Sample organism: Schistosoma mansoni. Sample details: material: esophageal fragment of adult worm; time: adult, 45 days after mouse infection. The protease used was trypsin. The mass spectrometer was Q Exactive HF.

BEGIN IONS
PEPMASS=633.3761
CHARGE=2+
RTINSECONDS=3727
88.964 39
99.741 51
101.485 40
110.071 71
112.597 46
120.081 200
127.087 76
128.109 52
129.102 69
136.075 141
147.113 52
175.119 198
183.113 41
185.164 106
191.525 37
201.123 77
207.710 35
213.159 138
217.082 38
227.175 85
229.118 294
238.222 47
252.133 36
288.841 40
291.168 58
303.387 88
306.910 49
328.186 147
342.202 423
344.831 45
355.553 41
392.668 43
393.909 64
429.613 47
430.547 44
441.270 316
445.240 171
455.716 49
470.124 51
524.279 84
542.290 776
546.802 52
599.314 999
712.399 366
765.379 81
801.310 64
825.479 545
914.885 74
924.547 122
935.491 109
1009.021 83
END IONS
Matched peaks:
147.113 y(1) +K
291.168 y(3) +SG
445.240 y(5) +PG
542.290 y(6) +P
599.314 y(7) +G
712.399 y(8) +I
825.479 y(9) +L
924.547 y(10) +V
229.118 b(2) +ID
342.202 b(3) +L
441.270 b(4) +V
129.102 y(1)-H2O
524.279 y(6)-H2O
201.123 a(2)
185.164 LV-CO internal
213.159 LV internal
227.175 LI internal
252.133 GPP internal
328.186 DLV internal
Ranked matches:
1. IDLVLIGPPGSGK (0.99)
Mods: none
Formula: C58H100N14O17
Explained intensity: 69%
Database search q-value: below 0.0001
From protein: Adenylate kinase 2 (Smp_061940, A0A3Q0KGQ7)
Measured neutral mass: 1264.738 Da
Stretches of unproven order: I1-D2, P9-G10, S11-G12